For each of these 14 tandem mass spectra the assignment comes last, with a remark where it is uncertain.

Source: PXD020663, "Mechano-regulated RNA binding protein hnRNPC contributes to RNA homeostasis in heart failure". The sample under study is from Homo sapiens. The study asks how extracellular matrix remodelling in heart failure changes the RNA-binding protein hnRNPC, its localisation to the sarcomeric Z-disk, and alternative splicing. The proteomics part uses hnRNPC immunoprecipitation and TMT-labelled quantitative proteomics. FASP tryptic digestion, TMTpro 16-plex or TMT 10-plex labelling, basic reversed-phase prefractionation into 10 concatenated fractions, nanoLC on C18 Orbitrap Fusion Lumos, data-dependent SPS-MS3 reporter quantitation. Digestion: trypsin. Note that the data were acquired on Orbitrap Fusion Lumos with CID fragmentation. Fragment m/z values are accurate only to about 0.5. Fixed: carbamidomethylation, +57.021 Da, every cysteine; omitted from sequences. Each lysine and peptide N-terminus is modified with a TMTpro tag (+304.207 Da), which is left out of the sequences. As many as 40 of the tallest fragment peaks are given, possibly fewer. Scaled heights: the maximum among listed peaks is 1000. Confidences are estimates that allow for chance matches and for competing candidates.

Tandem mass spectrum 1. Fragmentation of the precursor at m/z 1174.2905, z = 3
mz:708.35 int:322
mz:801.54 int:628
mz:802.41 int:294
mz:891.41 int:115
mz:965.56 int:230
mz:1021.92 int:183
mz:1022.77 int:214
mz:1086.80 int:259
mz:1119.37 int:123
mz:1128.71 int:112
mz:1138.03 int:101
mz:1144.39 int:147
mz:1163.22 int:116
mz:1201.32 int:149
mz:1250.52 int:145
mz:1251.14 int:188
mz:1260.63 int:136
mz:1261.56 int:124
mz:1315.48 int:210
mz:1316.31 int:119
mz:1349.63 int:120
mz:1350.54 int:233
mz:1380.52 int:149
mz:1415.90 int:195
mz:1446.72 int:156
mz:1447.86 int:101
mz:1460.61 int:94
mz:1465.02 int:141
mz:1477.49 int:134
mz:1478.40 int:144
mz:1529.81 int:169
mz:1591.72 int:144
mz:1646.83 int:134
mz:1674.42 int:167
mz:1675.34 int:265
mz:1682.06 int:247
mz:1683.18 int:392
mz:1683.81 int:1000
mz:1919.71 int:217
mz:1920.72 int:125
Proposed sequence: KKMDADLSQLQTEVEEAVQECR isolated at M+1 (confidence 0.75); alternatively KKMDADLSQLQ[+0.9840]TEVEEAVQECR (confidence 0.15)
Marked peaks (first sequence): 708.35 [b4++], 801.54 [b6++ or b13+++], 891.41 [y7], 965.56 [b9++], 1119.37 [y9], 1201.32 [b13++], 1251.14 [b14++], 1315.48 [b15++], 1349.63 [y11], 1415.90 [b4], 1460.61 [y12-NH3], 1465.02 [b18++], 1477.49 [y12], 1478.40 [y12 M+1]

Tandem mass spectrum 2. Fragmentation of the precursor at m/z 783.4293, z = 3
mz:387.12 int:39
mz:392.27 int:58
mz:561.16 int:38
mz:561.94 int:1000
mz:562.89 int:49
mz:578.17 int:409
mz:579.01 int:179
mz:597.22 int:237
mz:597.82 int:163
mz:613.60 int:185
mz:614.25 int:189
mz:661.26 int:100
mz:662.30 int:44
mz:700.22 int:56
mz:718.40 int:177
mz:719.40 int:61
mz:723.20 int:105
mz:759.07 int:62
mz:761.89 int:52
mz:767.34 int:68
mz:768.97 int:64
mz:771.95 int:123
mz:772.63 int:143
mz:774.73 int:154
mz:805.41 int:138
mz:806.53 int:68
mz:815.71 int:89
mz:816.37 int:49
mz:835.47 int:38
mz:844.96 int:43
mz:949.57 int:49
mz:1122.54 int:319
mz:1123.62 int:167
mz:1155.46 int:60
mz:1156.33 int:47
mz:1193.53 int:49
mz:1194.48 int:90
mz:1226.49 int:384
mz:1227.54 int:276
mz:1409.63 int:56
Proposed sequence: no confident match

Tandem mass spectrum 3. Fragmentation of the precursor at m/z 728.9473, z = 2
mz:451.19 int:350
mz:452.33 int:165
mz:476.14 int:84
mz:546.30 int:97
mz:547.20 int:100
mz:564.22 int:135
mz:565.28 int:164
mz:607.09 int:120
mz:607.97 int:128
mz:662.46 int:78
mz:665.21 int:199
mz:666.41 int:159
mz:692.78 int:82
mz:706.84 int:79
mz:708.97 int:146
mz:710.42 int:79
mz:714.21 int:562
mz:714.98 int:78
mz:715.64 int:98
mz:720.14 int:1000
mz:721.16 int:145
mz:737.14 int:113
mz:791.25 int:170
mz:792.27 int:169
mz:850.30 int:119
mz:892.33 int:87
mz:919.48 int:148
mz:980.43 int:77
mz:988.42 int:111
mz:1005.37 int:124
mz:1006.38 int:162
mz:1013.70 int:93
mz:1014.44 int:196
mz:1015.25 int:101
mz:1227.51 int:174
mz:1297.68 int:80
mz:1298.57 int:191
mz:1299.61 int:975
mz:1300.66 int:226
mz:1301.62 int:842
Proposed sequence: GNMLATLK isolated at M+1 (confidence 0.99)
Marked peaks: 451.19 [y1], 476.14 [b2], 546.30 [y2-H2O], 547.20 [y2-NH3], 564.22 [y2], 607.09 [b3], 665.21 [y3], 720.14 [b4], 721.16 [b4 M+1], 791.25 [b5], 892.33 [b6], 980.43 [y6], 988.42 [b7-NH3], 1005.37 [b7]

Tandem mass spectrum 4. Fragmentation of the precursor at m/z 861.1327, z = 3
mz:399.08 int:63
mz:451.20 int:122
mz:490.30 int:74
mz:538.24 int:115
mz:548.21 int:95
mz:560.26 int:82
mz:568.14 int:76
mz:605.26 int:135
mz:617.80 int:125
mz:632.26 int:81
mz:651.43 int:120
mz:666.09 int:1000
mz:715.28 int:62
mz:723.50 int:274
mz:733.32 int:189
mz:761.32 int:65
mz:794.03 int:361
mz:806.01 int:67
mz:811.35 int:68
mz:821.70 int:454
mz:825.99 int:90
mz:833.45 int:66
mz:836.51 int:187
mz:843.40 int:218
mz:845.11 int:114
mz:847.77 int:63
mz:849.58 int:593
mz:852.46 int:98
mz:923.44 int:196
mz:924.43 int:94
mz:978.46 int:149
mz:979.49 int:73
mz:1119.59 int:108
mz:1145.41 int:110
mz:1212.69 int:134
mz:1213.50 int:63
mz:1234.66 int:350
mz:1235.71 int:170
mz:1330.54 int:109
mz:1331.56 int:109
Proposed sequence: LQGLENWGQDPGVSANASK isolated at M+2 (confidence 0.98)
Marked peaks: 451.20 [y1], 538.24 [y2], 568.14 [y9++], 666.09 [b9++], 723.50 [b10++ or y4], 794.03 [y5], 811.35 [y13++], 845.11 [b5], 849.58 [b13++], 923.44 [y15-H2O++], 1145.41 [b7], 1330.54 [b9], 1331.56 [b9 M+1]

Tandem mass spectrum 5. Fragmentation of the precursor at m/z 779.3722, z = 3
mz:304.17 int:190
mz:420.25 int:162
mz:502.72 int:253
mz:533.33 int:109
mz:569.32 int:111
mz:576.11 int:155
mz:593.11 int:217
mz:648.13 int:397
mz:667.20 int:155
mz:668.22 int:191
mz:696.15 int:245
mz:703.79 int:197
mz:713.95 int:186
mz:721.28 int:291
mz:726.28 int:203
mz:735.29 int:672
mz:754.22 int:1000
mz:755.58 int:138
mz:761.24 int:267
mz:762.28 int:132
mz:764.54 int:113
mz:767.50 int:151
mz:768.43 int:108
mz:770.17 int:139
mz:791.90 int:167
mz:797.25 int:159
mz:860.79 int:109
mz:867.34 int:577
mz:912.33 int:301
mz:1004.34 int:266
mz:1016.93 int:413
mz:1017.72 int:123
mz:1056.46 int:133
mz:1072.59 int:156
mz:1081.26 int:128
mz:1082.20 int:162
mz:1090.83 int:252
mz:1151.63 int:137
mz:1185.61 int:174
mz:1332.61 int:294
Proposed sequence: unassigned

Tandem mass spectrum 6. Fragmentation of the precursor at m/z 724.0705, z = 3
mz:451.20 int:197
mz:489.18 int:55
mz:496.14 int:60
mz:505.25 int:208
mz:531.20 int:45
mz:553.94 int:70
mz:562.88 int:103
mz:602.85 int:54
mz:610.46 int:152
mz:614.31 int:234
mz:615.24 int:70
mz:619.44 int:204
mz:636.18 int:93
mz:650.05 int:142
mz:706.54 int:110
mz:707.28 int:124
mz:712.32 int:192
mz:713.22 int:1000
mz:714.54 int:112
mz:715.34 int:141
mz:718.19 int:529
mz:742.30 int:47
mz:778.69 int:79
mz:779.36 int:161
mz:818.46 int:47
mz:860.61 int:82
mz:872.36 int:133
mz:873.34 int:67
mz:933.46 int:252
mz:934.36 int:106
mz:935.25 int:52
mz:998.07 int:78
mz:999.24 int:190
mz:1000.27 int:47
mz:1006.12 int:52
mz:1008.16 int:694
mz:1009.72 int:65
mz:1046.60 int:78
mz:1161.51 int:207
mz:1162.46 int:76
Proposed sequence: unidentified

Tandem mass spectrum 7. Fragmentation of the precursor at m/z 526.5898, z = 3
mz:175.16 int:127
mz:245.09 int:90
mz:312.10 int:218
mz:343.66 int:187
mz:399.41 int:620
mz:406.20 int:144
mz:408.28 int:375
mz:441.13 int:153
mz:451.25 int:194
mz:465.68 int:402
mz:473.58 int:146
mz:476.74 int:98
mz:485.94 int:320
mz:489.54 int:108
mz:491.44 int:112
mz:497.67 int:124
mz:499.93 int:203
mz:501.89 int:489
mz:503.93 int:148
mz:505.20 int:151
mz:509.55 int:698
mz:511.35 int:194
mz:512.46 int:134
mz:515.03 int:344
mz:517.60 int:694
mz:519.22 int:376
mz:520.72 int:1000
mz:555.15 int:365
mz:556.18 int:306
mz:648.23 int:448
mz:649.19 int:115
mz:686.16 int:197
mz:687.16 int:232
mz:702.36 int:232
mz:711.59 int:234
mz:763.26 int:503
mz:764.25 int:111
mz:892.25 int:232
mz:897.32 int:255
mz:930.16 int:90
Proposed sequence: TLEDQ[+0.9840]MNEHR (confidence 0.90); alternatively TLEDQMN[+0.9840]EHR (confidence 0.10)
Marked peaks (first sequence): 312.10 [y2], 343.66 [y5++], 406.20 [b1], 408.28 [y6++], 441.13 [y3], 465.68 [y7++], 519.22 [b2], 520.72 [precursor-H2O+++], 555.15 [y4], 648.23 [b3], 649.19 [b3 M+1], 686.16 [y5], 702.36 [b9++], 763.26 [b4], 764.25 [b4 M+1], 892.25 [b5], 930.16 [y7]

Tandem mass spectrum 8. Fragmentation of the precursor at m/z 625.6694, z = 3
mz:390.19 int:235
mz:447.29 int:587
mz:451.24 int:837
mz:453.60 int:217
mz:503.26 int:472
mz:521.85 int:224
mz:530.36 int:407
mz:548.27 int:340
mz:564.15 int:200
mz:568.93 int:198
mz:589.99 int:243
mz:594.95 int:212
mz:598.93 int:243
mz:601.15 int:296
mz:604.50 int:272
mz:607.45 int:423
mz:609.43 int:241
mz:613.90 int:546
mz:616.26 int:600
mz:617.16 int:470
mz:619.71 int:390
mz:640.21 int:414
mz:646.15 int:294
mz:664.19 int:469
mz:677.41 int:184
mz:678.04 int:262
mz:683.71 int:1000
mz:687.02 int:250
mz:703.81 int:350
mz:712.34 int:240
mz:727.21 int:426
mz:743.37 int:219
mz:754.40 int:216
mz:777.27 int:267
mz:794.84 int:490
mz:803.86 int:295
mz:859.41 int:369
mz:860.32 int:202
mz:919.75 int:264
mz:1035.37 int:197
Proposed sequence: DIMLEELSHLSNR[+14.0157] (confidence 0.85)
Marked peaks: 390.19 [y3], 453.60 [b5++], 503.26 [y4], 609.43 [b8-H2O++], 619.71 [precursor-H2O+++], 640.21 [y5], 646.15 [b3-H2O], 664.19 [b3], 687.02 [b9++], 727.21 [y6], 743.37 [b10++], 777.27 [b4], 1035.37 [b6]

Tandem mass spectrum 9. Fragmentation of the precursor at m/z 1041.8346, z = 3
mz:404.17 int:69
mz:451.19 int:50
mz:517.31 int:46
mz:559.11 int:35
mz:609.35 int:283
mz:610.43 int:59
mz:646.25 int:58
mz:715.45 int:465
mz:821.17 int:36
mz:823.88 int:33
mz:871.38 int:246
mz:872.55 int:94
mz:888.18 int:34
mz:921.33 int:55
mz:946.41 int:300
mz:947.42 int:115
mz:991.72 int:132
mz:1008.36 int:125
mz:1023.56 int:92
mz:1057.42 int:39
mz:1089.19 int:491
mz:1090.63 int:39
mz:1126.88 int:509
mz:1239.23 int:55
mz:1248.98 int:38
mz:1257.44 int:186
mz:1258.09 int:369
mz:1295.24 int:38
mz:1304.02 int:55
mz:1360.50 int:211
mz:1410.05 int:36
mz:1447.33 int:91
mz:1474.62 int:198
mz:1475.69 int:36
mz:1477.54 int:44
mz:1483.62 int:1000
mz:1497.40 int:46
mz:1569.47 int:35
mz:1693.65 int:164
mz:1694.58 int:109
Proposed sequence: VIENADGSEEETDTRDADFN[+0.9840]GTK isolated at M+1 (confidence 0.65)
Marked peaks: 404.17 [b1], 451.19 [y1], 517.31 [b2], 609.35 [y3], 610.43 [y3 M+1], 646.25 [b3], 715.45 [y10++], 823.88 [y12++], 871.38 [y5], 872.55 [y5 M+1], 946.41 [b6], 947.42 [b6 M+1], 1008.36 [y15-NH3++ or y15-H2O++], 1057.42 [y7], 1089.19 [y17++], 1090.63 [b8], 1126.88 [b18++], 1239.23 [y20++], 1257.44 [b20++], 1304.02 [y21++], 1360.50 [y22++], 1477.54 [b11], 1693.65 [b13], 1694.58 [b13 M+1]

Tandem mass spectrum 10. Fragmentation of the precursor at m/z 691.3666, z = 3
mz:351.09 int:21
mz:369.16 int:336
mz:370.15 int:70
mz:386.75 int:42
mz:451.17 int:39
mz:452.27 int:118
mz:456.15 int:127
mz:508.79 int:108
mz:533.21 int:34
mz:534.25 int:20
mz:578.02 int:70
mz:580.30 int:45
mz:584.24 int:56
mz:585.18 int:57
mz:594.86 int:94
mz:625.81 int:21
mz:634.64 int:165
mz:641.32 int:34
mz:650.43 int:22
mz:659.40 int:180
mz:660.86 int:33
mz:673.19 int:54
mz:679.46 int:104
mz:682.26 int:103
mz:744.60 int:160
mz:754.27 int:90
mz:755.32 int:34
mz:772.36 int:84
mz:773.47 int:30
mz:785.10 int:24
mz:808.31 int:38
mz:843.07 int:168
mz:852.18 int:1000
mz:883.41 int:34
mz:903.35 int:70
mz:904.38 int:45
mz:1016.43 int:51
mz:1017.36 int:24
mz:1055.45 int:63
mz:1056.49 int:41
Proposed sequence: VEPAAMLN[+0.9840]GEGLQSPPR isolated at M+1 (confidence 0.90)
Marked peaks: 369.16 [y3], 370.15 [y3 M+1], 452.27 [b6++], 456.15 [y4], 508.79 [b7++], 533.21 [b2], 584.24 [y5], 594.86 [b9++], 641.32 [y12-H2O++], 659.40 [b10++], 744.60 [b12++], 754.27 [y7], 755.32 [y7 M+1], 772.36 [b5], 773.47 [b5 M+1], 808.31 [b13++], 843.07 [b14-H2O++], 852.18 [b14++], 883.41 [y8], 903.35 [b6], 904.38 [b6 M+1], 1016.43 [b7], 1017.36 [b7 M+1], 1055.45 [y10], 1056.49 [y10 M+1]

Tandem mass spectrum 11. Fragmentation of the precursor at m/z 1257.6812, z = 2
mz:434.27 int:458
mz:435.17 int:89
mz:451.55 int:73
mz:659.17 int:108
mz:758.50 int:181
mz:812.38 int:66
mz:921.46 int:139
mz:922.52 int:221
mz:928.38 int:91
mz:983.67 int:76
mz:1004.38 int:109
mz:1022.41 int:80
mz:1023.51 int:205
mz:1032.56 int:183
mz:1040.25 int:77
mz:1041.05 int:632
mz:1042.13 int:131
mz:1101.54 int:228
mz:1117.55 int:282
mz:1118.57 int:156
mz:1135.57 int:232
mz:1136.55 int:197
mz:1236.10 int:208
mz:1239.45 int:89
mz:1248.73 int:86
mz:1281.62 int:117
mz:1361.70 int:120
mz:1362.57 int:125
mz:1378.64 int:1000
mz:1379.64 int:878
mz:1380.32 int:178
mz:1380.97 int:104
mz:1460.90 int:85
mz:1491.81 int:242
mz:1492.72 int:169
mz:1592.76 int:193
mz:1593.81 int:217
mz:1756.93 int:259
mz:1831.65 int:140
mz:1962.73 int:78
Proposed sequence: EPQVYTLPPSREEMTK isolated at M+1 (confidence 0.99)
Marked peaks: 434.27 [b1], 435.17 [b1 M+1], 659.17 [b3], 758.50 [b4], 812.38 [y4], 921.46 [b5], 928.38 [y13++], 1004.38 [b6-H2O], 1022.41 [b6], 1041.05 [y15++], 1117.55 [b7-H2O], 1135.57 [b7], 1136.55 [b7 M+1], 1281.62 [y8], 1361.70 [y9-NH3], 1362.57 [y9-NH3 M+1], 1378.64 [y9], 1379.64 [y9 M+1], 1491.81 [y10], 1492.72 [y10 M+1], 1592.76 [y11], 1593.81 [y11 M+1]

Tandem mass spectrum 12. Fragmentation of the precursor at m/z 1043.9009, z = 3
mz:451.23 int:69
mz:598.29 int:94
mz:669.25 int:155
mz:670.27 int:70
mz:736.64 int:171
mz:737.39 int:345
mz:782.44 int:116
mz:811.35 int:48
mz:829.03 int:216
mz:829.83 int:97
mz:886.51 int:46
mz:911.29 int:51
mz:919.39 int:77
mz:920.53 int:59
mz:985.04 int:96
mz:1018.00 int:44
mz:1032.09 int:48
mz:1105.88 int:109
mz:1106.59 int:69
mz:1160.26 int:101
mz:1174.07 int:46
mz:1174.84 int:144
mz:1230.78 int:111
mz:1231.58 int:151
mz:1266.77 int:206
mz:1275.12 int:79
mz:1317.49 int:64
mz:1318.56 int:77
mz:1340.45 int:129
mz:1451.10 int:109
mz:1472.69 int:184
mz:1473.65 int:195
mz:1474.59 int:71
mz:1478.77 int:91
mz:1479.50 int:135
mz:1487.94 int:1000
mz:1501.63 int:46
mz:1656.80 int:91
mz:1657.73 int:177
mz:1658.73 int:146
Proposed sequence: FETEKNN[+0.9840]GAGYFLEHLAFK isolated at M+1 (confidence 0.80)
Marked peaks: 451.23 [y1], 598.29 [y2], 669.25 [y3], 670.27 [y3 M+1], 737.39 [b7++], 782.44 [y4], 811.35 [b4], 829.03 [y12++], 886.51 [y13++], 911.29 [b11++], 919.39 [y5], 1032.09 [b13-H2O++], 1105.88 [b14++], 1174.07 [b15++], 1230.78 [b16++], 1275.12 [y17++], 1472.69 [b7], 1473.65 [b7 M+1], 1501.63 [a8], 1656.80 [y12], 1657.73 [b10], 1658.73 [b10 M+1]

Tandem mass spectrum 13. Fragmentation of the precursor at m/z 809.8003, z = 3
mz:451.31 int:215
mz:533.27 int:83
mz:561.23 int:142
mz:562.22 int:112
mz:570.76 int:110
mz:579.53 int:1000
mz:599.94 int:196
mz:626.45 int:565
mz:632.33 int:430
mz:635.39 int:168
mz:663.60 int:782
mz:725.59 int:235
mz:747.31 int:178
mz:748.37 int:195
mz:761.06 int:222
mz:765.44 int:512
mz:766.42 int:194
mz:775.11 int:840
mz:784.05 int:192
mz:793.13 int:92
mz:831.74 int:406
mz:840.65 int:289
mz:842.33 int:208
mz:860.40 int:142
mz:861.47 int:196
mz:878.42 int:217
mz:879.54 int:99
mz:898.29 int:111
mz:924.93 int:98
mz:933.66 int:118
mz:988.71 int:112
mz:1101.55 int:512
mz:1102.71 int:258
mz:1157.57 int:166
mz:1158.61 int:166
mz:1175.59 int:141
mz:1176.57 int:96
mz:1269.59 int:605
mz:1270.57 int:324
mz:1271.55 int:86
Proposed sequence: unidentified

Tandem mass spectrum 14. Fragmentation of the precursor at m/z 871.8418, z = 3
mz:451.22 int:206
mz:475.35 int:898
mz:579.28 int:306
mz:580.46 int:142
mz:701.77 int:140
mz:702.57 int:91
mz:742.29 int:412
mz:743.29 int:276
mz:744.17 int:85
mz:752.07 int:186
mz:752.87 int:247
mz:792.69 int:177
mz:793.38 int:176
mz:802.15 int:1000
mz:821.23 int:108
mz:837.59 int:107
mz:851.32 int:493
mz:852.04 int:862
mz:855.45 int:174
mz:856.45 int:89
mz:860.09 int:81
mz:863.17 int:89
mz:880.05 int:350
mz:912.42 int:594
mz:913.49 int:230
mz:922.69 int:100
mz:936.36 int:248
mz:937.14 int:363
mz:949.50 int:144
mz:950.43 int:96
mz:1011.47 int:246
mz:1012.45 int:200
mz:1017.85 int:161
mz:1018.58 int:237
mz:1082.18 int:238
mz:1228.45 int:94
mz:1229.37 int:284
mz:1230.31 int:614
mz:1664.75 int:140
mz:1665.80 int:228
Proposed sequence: N[-17.0265]KDPLNETVVGLYQK (confidence 0.75)
Marked peaks: 451.22 [y1], 475.35 [b3++], 579.28 [y2], 701.77 [b7++], 742.29 [y3], 752.87 [b8++], 793.38 [b9-NH3++ or b9-H2O++], 802.15 [b9++], 851.32 [b10++], 855.45 [y4], 856.45 [y4 M+1], 880.05 [b11++], 912.42 [y5], 913.49 [y5 M+1], 936.36 [b12++], 949.50 [b3], 950.43 [b3 M+1], 1011.47 [y6], 1012.45 [y6 M+1], 1017.85 [b13++], 1082.18 [b14++], 1664.75 [y12]